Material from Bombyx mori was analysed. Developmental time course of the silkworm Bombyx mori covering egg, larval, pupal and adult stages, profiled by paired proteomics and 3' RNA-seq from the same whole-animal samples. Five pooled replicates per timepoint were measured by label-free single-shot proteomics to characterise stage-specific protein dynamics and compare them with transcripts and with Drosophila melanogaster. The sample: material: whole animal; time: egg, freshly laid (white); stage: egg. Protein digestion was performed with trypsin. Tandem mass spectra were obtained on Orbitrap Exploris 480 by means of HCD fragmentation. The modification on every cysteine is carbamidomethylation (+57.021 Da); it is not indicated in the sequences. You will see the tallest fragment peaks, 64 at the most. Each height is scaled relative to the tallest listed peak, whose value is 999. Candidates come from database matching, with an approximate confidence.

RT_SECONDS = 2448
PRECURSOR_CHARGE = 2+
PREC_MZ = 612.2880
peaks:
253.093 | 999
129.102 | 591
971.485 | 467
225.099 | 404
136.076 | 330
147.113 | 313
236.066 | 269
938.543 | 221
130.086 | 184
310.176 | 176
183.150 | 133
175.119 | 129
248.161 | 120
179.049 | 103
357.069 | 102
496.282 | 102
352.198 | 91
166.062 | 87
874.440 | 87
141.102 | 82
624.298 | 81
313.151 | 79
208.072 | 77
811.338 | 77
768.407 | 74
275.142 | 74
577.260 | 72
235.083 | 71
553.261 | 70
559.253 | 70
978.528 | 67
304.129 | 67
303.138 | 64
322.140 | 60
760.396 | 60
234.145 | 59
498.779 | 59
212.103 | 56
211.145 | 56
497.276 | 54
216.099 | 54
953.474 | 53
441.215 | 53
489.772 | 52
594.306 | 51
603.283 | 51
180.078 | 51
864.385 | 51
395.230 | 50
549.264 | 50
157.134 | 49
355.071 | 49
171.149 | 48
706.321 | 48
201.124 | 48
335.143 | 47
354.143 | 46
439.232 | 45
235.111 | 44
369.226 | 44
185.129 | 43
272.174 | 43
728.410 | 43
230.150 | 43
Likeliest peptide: DHPNTYTFTK
Estimated confidence: almost certain
PTMs: none
Chemical formula: C55H78N14O18
Explained intensity: 57%
Cleavages seen: 7 of 9
From protein: Fatty acyl-CoA reductase (A0A8R2AKD1)
Protein positions: 203-212
Organism: Bombyx mori
Measured neutral mass: 1222.561 Da
Order taken from the database: D1-H2, T5-Y6
Fragment annotation: y1-18 at 129.102; y1-17 at 130.086; Imm-Y at 136.076; y1 at 147.113; internal PN at 212.103; internal NT at 216.099; a2 at 225.099; y2-18 at 230.150; b2-18 at 235.083; y2 at 248.161; b2 at 253.093; internal PNT at 313.151; y3 at 395.230; y4 at 496.282; internal PNTYT at 577.260; precursor-18^2 at 603.283; y6 at 760.396; b7-18 at 811.338; y7 at 874.440; y8-18 at 953.474; y8 at 971.485